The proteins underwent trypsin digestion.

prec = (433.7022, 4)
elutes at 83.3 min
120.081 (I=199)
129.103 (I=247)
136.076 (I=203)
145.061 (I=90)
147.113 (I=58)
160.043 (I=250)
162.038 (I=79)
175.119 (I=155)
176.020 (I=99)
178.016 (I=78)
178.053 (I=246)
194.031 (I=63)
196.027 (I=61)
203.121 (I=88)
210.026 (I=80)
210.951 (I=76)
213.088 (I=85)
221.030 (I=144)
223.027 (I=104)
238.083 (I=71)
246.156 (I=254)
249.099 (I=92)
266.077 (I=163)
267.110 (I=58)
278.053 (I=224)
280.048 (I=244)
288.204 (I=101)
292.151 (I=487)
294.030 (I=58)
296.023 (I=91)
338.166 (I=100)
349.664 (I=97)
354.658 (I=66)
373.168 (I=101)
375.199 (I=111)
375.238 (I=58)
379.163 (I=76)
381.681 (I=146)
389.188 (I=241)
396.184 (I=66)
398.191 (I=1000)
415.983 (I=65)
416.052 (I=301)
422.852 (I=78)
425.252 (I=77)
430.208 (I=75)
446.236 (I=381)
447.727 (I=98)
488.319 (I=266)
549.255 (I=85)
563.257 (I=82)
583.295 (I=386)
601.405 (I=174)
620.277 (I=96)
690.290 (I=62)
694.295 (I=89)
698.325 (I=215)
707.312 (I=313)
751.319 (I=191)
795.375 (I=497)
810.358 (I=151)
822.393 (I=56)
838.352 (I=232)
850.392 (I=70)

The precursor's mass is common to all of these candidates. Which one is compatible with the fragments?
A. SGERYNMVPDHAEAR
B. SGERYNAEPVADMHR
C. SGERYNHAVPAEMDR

Selected: A, SGERYNMVPDHAEAR. Matches among the b and y ions: 15 for A, 4 for B and 4 for C.

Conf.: confident, 99%
Peak identities:
ion	m/z
y7 2+	398.191
y7	795.375
y5 2+	292.151
y5	583.295
y4	446.236
b6	707.312
y2	246.156
y7-H2O 2+	389.188
b7	838.352
y6	698.325
imm(Y)	136.076
y1	175.119
a7	810.358
y3	375.199
y8 2+	447.727
y6 2+	349.664
b2	145.061
internal PD	213.088
internal ERYN	563.257
b4	430.208
b6-NH3	690.290